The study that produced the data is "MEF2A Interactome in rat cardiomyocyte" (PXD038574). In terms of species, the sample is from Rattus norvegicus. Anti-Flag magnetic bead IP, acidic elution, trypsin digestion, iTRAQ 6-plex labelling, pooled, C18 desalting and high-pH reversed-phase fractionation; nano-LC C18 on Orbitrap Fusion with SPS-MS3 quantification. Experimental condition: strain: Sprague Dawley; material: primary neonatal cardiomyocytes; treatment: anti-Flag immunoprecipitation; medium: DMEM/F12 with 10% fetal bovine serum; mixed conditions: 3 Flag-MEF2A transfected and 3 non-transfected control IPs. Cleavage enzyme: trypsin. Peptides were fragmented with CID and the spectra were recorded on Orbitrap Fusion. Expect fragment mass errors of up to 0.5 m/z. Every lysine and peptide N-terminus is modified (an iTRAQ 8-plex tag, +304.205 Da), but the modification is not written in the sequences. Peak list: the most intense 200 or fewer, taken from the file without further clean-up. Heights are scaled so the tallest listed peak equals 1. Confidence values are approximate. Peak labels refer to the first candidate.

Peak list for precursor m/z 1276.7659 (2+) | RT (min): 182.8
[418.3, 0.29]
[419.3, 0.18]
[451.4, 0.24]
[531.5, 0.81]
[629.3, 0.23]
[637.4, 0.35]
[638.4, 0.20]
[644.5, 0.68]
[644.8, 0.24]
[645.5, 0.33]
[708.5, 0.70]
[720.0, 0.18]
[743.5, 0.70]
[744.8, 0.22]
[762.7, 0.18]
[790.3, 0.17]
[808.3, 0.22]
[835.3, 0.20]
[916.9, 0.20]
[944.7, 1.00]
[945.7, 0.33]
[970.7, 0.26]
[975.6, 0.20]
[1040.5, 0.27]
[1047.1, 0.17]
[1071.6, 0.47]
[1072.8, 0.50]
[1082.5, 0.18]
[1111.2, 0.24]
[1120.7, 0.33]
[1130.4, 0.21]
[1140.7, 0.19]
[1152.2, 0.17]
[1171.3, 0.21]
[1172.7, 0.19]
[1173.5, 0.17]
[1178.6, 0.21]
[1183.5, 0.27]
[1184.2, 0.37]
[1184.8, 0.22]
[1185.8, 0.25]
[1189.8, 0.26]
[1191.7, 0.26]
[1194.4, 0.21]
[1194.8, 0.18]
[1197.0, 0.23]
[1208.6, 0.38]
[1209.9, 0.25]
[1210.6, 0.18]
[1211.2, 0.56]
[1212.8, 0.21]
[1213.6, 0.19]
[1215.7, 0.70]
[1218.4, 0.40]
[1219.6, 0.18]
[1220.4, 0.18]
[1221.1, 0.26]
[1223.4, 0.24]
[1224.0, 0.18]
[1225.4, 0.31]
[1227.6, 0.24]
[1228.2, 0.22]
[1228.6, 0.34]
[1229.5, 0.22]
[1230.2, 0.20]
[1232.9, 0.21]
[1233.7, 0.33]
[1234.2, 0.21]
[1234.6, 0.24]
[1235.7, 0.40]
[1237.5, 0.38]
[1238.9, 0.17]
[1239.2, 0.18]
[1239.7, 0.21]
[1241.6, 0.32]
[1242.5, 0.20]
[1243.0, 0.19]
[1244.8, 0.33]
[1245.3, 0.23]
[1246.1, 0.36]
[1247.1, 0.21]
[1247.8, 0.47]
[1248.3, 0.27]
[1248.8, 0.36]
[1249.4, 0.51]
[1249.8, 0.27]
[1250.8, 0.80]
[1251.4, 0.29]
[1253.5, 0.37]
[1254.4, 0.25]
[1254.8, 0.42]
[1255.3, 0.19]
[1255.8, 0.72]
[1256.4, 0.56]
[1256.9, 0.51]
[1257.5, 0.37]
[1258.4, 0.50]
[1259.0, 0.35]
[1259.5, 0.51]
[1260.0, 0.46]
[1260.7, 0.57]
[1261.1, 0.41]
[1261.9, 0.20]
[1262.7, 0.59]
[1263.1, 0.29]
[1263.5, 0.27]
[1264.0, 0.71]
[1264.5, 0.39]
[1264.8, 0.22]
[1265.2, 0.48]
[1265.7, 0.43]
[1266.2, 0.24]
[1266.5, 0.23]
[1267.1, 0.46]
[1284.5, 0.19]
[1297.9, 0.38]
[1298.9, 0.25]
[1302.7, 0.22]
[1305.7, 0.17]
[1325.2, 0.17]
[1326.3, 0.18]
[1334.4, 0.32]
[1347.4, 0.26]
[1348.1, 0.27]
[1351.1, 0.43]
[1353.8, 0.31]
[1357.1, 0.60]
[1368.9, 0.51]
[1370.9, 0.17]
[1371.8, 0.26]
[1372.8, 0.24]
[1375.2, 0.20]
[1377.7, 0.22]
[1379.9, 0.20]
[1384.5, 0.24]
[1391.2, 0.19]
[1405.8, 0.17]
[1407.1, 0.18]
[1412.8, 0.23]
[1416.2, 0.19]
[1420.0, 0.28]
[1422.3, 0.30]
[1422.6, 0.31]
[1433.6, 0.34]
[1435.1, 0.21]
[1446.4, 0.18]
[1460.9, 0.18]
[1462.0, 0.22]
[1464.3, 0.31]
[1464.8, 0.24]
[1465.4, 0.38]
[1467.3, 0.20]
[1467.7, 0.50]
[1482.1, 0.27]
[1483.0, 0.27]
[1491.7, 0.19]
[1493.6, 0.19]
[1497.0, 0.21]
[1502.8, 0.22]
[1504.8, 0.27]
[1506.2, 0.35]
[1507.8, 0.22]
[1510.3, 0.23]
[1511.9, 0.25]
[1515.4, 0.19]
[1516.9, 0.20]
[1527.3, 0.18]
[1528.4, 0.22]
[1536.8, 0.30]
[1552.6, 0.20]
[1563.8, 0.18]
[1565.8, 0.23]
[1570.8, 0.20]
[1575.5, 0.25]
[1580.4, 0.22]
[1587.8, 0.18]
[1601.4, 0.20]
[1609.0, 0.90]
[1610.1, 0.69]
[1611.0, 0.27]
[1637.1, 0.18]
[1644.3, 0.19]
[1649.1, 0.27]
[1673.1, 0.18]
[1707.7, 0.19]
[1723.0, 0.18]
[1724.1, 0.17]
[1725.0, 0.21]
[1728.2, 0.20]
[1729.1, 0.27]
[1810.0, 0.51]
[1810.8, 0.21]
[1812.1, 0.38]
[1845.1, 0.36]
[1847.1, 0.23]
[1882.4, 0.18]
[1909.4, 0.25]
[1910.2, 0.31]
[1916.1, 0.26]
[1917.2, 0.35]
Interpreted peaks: 944.7 b(6), 1609.0 y(11), 531.5 b(2), 1255.8 b(9), 708.5 y(3), 743.5 b(4), 1610.1 y(11) M+1, 644.5 b(3), 1368.9 b(10), 1810.0 y(13), 1071.6 y(6), 1297.9 y(8), 1845.1 b(14), 637.4 y(2), 1917.2 b(15) M+1, 945.7 b(6) M+1, 418.3 b(1), 970.7 y(5), 1916.1 b(15), 1511.9 y(10), 1298.9 y(8) M+1, 451.4 y(1), 1412.8 y(9), 1184.8 y(7), 1810.8 y(13) M+1, 1140.7 b(8), 1723.0 y(12), 1724.1 y(12) M+1
Putative IDs:
* LLIVSNPVDILTYVAWK: 99%
PTMs: only the fixed ones; Molecular formula: C108[13C]14H198N26[15N]2O30; Monoisotopic mass: 2551.5239 Da; Mass error: -2.6 ppm; Matched intensity: 20%; Observed mass: 2551.517 Da